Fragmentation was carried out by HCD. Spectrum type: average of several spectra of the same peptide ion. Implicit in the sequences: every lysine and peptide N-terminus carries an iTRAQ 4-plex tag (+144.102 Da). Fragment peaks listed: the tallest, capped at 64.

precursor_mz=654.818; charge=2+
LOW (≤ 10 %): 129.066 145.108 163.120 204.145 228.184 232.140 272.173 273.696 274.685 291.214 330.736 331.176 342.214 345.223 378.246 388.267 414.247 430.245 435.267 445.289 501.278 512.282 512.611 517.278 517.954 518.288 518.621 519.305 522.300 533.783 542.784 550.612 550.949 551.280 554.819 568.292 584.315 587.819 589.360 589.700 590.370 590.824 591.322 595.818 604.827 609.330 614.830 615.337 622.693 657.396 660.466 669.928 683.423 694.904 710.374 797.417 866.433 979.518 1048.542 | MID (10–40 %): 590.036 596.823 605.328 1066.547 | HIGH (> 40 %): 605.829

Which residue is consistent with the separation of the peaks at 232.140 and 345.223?
The gap amounts to 113.083; the matching residue is leucine or isoleucine (L/I) at residue mass 113.084.

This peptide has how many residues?
The peptide has 10 residues.

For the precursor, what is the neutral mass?
In daltons, 1307.621, from (m/z − 1.00728) × 2.

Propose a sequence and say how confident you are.
SLS[+79.9663]STSSSGK
Probability correct: 0.95
Not ruled out: n/a

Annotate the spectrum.
mz,ion
145.108,intact tag
204.145,a1
232.140,b1
291.214,y1
345.223,b2
414.247,b3-H3PO4
435.267,y3
501.278,b4-H3PO4
522.300,y4
591.322,y5-H2O
605.829,precursor-H3PO4^2+
609.330,y5
710.374,y6
797.417,y7
866.433,y8-H3PO4
979.518,y9-H3PO4

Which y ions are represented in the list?
y1, y3, y4, y5, y6 and y7.

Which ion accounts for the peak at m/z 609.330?
Ion y5 is the peak at m/z 609.330: the last 5 residues (SSSGK), charge 1+.